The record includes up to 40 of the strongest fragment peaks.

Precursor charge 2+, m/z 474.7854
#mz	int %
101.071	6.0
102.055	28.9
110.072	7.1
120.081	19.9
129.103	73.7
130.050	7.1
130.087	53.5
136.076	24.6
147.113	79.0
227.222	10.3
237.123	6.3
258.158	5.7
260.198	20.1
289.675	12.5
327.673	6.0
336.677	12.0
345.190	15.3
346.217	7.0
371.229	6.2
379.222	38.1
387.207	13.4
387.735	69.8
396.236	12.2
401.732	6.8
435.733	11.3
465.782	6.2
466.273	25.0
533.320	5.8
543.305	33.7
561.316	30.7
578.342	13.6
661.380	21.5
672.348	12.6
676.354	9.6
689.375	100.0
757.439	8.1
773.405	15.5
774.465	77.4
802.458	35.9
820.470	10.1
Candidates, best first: {"RKFEQIK": 0.65, "RKFEQLK": 0.25}
Observed mass: 947.556 Da
Fragment matches (top candidate):
Q immonium: 101.071
E immonium: 102.055
F immonium: 120.081
y1-H2O: 129.103
y1-NH3: 130.087
y1: 147.113
y2: 260.198
b5-NH3++: 336.677
b5++: 345.190
y3-NH3: 371.229
b6++: 401.732
prec-H2O++: 465.782
prec-NH3++: 466.273
a4: 533.320
b4-H2O: 543.305
b4: 561.316
a5: 661.380
b5-NH3: 672.348
b5: 689.375
a6: 774.465
b6: 802.458

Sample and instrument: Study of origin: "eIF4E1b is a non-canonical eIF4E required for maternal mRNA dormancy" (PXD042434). Source organism: Danio rerio. Digested with trypsin. Ions fragmented via HCD.